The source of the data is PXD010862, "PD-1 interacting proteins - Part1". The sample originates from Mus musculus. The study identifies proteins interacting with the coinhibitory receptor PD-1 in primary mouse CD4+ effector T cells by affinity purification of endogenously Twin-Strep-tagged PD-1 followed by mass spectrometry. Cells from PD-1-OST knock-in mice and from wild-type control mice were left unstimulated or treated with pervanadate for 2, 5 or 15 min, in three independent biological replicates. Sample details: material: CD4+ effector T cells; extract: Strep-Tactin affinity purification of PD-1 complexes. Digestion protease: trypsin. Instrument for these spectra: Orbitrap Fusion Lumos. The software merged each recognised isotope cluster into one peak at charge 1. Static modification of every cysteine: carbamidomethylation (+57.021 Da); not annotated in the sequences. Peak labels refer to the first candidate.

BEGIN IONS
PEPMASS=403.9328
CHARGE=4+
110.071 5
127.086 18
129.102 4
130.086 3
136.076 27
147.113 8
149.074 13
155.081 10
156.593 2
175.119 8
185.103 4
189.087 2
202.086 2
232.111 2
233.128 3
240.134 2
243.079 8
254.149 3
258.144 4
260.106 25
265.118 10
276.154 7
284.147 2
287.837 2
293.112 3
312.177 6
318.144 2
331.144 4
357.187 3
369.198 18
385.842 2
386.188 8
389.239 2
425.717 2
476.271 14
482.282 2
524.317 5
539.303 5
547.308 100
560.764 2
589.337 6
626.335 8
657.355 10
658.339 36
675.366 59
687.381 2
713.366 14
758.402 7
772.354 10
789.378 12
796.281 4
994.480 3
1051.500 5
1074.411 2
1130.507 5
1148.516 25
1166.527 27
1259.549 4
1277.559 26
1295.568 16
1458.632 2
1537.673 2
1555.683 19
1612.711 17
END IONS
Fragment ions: 136.076 immonium Y, 1166.527 y(12), 1277.559 y(13)-H2O, 1148.516 y(12)-H2O, 1555.683 y(15), 369.198 y(3), 127.086 a(2), 1612.711 precursor, 1295.568 y(13), 713.366 y(7), 155.081 b(2), 626.335 y(6), 175.119 y(1), 312.177 y(2), 539.303 y(5), 1051.500 y(11), 110.071 immonium H, 185.103 y(3)^2, 258.144 internal-SGL, 357.187 y(7)^2, 994.480 y(10), 1458.632 y(14), 284.147 y(8)^3, 1074.411 b(11), 425.717 y(8)^2, 1537.673 y(15)-H2O, 156.593 y(2)^2, 318.144 b(3), 482.282 y(4), 240.134 internal-SGL-H2O
Plausible peptides:
* GPYES(fo)GSGHSSGLGHR, probable, 85%
Chemical formula: C66H97N23O25
Precursor error: -0.3 ppm
Share of listed intensity explained: 42%
Backbone bonds with an ion: 14 of 15
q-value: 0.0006
Protein: Hornerin (HRNR, Q86YZ3)
Species: Homo sapiens
Order not fixed by the main ion series: S7-G8